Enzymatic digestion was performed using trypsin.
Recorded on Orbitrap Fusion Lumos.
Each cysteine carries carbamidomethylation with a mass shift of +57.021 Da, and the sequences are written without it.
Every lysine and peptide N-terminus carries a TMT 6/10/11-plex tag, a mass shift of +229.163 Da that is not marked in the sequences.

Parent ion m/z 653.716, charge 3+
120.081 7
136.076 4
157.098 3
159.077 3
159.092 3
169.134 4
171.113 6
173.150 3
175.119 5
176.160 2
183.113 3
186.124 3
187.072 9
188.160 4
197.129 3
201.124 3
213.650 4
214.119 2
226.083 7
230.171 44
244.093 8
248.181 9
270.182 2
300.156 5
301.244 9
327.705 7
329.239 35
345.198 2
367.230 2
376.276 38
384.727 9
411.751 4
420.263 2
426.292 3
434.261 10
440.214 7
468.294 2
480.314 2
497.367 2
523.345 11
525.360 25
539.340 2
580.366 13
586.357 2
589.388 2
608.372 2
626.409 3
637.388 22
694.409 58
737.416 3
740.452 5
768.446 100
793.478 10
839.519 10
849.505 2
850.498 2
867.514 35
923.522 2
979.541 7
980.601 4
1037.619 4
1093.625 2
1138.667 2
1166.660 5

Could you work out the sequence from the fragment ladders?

A precursor at m/z 653.716 with charge 3+ means a neutral mass of 1958.126 Da.

y series, reading in from the C-terminus, initial value water plus a proton (19.018):
y1 376.276: +357.258 = K(+229.16)
y2 523.345: +147.069 = F
y3 580.366: +57.021 = G
y4 637.388: +57.022 = G
y5 694.409: +57.021 = G
y6 793.478: +99.069 = V
y(n) 979.541: +186.063 = a gap, perhaps W, or A + D, or E + G
Delta (MH+ - last y): 979.59 = an unassigned stretch

b ladder, read from the N-terminal end, beginning with a proton (1.007):
b1 329.239: +328.232 = V with the terminal +229.16
b2 426.292: +97.053 = P
b3 525.360: +99.068 = V
b5 768.446: +243.086 = a gap, perhaps D + Q, or E + N, or G + W
b6 867.514: +99.068 = V
b7 980.601: +113.087 = L/I
b8 1037.619: +57.018 = G
b9 1166.660: +129.041 = E

Result: VPV[gap 243.086]VLGEVGGGFK, incomplete where a mass is shown. L stands for leucine or isoleucine, which have the same mass.

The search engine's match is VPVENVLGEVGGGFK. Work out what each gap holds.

Gap 243.086 -> EN (243.086)
Whole peptide: calculated 1958.124 Da, measured 1958.126.

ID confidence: 0.99
Annotated peaks: 376.28 = y1 | 523.35 = y2 | 580.37 = y3 | 637.39 = y4 | 694.41 = y5 | 793.48 = y6 | 979.54 = y8 | 329.24 = b1 | 426.29 = b2 | 525.36 = b3 | 768.45 = b5 | 867.51 = b6 | 980.60 = b7 | 1037.62 = b8 | 1166.66 = b9 | 849.51 = b6-18 | 301.24 = a1 | 497.37 = a3 | 740.45 = a5 | 839.52 = a6 | 1138.67 = a9 | 157.10 = int(VG) | 159.08 = int(GE-28) | 169.13 = int(PV-28) | 171.11 = int(LG) | 186.12 = int(NV-28) | 187.07 = int(GE) | 197.13 = int(PV) | 214.12 = int(NV) | 226.08 = int(EN-18) | 244.09 = int(EN) | 270.18 = int(VLG) | 300.16 = int(LGE) | 440.21 = int(PVEN) | 120.08 = imm(F) | 230.17 = whole tag